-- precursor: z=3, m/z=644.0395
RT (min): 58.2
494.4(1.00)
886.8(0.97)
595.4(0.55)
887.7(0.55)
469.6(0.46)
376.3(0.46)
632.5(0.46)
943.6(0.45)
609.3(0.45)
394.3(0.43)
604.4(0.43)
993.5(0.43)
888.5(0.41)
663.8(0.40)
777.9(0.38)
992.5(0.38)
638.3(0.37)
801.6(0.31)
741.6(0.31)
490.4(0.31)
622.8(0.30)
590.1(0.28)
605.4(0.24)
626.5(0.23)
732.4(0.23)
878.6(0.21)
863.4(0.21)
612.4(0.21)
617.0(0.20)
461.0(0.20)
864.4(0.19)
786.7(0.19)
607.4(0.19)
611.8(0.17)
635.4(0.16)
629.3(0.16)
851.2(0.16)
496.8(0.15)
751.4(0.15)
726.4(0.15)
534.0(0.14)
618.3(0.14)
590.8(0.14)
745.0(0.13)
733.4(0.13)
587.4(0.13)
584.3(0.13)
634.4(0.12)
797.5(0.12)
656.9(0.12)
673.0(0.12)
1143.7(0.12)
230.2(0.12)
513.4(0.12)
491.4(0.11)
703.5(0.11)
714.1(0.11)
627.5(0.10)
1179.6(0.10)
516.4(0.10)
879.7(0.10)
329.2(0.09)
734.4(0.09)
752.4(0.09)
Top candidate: (tmt)-VIAIDSDAESPAK(tmt)R (confident, 99%)
Modifications: a TMT 6/10/11-plex tag on the N-terminus and a TMT 6/10/11-plex tag on K13 | Precursor mass error: +1.5 ppm | Bonds covered: 8 of 13 | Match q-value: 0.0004 | Precursor neutral mass: 1929.097 Da | Order taken from the database: S6-D7, A8-E9, S10-K13
Annotated peaks: 329.2 b1 | 394.3 y5 2+ | 494.4 y7 2+ | 513.4 b3 | 595.4 y9 2+ | 626.5 b4 | 627.5 b4 13C | 638.3 precursor-H2O 3+ | 741.6 b5 | 745.0 y12 2+ | 801.6 y13 2+ | 878.6 b13 2+ | 943.6 b7 | 1143.7 b9

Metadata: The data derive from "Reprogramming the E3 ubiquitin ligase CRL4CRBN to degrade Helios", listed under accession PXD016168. Source organism: Homo sapiens. Recorded for this sample: run type: fraction series; strain: Jurkat; material: cells; health: T-cell acute lymphoblastic leukemia cell line; time: 4 hours; tmt channels: vehicle (DMSO) x3, ALV1 1 µM, ALV2 1 µM; fraction: 8. Proteins were cut into peptides with trypsin. Acquisition details: instrument Orbitrap Fusion Lumos, fragmentation CID. Low-resolution MS/MS; allow 0.5 m/z on fragment masses.